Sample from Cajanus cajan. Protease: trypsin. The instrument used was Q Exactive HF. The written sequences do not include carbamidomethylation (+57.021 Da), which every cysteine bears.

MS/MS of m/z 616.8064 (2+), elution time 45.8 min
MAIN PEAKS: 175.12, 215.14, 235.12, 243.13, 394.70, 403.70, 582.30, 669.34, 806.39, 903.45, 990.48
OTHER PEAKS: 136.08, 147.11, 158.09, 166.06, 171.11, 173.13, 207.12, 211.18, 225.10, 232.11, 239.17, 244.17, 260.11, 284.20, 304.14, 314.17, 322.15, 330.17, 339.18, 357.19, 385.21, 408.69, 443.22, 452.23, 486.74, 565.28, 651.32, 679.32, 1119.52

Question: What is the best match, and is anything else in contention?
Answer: LESPHSPYFR
Probability: 0.99

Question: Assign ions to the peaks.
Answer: 175.12 y1+ | 582.30 y4+ | 669.34 y5+ | 806.39 y6+ | 403.70 y6++ | 903.45 y7+ | 452.23 y7++ | 990.48 y8+ | 1119.52 y9+ | 243.13 b2+ | 330.17 b3+ | 158.09 y1-NH3+ | 565.28 y4-NH3+ | 394.70 y6-H2O++ | 443.22 y7-H2O++ | 486.74 y8-H2O++ | 215.14 a2+ | 207.12 internal PH-CO | 225.10 internal HS | 235.12 internal PH | 304.14 internal SPH-H2O | 322.15 internal SPH | 136.08 immonium Y

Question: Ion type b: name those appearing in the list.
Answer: b2 and b3.

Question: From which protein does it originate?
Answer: IAA-amino acid hydrolase ILR1-like 4 (KK1_013758, A0A151SU81), residues 393 to 402.

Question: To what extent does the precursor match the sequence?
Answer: Calculated m/z 616.8066 implies an error of -0.3 ppm.

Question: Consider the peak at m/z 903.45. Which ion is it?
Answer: Assignment for m/z 903.45: y7+, i.e. the last 7 residues (PHSPYFR), charge 1+.